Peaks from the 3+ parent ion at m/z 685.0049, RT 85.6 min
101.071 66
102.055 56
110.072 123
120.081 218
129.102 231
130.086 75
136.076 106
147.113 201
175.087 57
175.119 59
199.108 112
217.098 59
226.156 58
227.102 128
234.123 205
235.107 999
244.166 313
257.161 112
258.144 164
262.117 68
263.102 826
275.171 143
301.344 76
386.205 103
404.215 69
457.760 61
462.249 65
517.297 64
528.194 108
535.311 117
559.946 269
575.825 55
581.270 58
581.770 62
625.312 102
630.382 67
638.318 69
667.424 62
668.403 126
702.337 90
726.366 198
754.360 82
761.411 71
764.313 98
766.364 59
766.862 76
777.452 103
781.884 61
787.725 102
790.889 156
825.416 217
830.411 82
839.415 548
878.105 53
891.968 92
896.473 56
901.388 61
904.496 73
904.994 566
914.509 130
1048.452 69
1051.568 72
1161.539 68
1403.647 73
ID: DFLPEGEDVHHFLLEQK [almost certain, 99%]
Modified residues: none
Monoisotopic mass: 2051.9953 Da
Precursor error: -1.2 ppm
Explained intensity: 61%
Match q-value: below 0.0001
Protein match: Eukaryotic translation initiation factor 4 gamma 3 (Eif4g3, Q80XI3)
Protein's organism: Mus musculus
Precursor neutral mass: 2051.993 Da
Residues whose order the peaks leave open: D1-F2, G6-D8
Fragment matches:
101.071: imm. Q
102.055: imm. E
110.072: imm. H
120.081: imm. F
129.102: y1-H2O+
130.086: y1-NH3+
147.113: y1+
199.108: internal PE-CO
227.102: internal PE
235.107: a2+
257.161: y2-H2O+
258.144: y2-NH3+
263.102: b2+
275.171: y2+
386.205: y3-H2O+
404.215: y3+
457.760: y7++
517.297: y4+
528.194: internal PEGED
559.946: y14+++
575.825: y9++
630.382: y5+
726.366: y12++
777.452: y6+
781.884: y13-H2O++
790.889: y13++
830.411: y14-H2O++
839.415: y14++
914.509: y7+
1051.568: y8+

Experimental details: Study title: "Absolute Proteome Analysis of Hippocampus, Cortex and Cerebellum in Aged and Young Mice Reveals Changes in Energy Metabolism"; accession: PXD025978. Sampled organism(s): Mus musculus. Conditions of this sample: strain: C57BL/10J; extract: SDS lysate, MED FASP LysC and trypsin digest. The proteins were cleaved with trypsin. Note that the data were acquired on Q Exactive HF with HCD fragmentation.